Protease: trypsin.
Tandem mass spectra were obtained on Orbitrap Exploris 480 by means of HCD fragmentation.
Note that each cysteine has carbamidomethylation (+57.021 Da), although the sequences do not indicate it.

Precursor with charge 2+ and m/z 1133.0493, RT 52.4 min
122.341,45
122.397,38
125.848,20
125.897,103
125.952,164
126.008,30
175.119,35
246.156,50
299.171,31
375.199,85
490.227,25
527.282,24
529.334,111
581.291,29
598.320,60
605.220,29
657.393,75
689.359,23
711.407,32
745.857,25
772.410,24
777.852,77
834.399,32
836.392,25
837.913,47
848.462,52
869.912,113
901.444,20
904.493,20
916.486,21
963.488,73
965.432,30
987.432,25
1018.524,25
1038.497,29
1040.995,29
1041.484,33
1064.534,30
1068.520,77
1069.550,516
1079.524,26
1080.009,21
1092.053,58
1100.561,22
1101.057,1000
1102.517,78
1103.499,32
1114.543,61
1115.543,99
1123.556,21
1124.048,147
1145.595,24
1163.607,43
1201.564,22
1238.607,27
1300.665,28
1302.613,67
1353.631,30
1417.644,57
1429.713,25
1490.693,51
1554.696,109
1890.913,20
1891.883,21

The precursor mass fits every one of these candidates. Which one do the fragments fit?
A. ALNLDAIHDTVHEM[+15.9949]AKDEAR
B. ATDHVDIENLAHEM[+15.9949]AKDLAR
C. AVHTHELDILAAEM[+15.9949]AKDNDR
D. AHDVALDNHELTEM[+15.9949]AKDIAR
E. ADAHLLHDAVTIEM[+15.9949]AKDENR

Answer: A
The matched b and y ions number 26 for A, 2 for B, 1 for C, 5 for D and 1 for E.

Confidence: high
Peak assignments:
mz,ion
175.119,y1
246.156,y2
299.171,b3
375.199,y3
490.227,y4
527.282,b5
581.291,b6-NH3
598.320,b6
689.359,y6
711.407,b7
745.857,y13-CH4SO++
777.852,y13++
834.399,y14++
836.392,y7
837.913,y15-CH4SO++
848.462,b8
869.912,y15++
901.444,y8-CH4SO
963.488,b9
965.432,y8
1038.497,y9-CH4SO
1040.995,y18++
1064.534,b10
1101.057,prec-CH4SO++
1124.048,prec-H2O++
1145.595,b11-H2O
1163.607,b11
1201.564,y10
1238.607,y11-CH4SO
1300.665,b12
1302.613,y11
1353.631,y12-CH4SO
1417.644,y12
1429.713,b13
1490.693,y13-CH4SO
1554.696,y13
1890.913,b17